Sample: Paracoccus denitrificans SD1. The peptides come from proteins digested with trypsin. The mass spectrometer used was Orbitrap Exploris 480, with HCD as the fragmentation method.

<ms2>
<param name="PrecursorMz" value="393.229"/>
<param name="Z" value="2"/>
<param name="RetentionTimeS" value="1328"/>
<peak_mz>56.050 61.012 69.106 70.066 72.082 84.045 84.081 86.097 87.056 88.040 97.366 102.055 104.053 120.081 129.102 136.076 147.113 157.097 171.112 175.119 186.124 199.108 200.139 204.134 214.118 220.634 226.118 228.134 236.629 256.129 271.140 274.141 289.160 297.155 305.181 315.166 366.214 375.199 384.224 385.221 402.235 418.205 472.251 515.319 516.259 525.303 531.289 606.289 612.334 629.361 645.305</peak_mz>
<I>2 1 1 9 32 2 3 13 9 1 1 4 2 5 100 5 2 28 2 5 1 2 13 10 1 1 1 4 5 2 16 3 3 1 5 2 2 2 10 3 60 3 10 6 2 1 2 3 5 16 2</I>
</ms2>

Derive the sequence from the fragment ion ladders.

The neutral mass of the precursor (m/z 393.229, 2+) is 784.443 Da.

y ladder, starting at 19.018 for water plus a proton, read from the C-terminus:
y1 147.113: +128.095 = K
y2 204.134: +57.021 = G
y3 305.181: +101.047 = T
y4 402.235: +97.054 = P
y5 515.319: +113.084 = L/I
y6 629.361: +114.042 = N
Last y ion to MH+: 156.09 = a gap consistent with R, or G + V

b series (read from the N-terminus; start 1.007, a proton):
b(n) 157.097: +156.090 = a gap consistent with R, or G + V
b(n) 271.140: +114.043 = N
b(n) 384.224: +113.084 = L/I

Partial sequence: [156.090 Da]NLPTGK. L = Leu or Ile.

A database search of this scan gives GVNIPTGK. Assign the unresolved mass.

Gap 156.090 -> GV (156.090)
Its calculated mass is 784.444 Da, and the precursor gives 784.443.

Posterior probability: 99%
Peak annotations: y1 +K = 147.113 | y2 +G = 204.134 | y3 +T = 305.181 | y4 +P = 402.235 | y5 +I = 515.319 | y6 +N = 629.361 | b2 +GV = 157.097 | b3 +N = 271.140 | b4 +I = 384.224 | y2-H2O = 186.124 | y6-NH3 = 612.334 | b4-H2O = 366.214 | a2 = 129.102 | int. PT-CO = 171.112 | int. PT = 199.108 | int. NI-CO = 200.139 | int. VN = 214.118 | int. NI = 228.134 | int. PTG = 256.129 | immonium P = 70.066 | immonium V = 72.082 | immonium K-NH3 = 84.081 | immonium L/I = 86.097 | immonium N = 87.056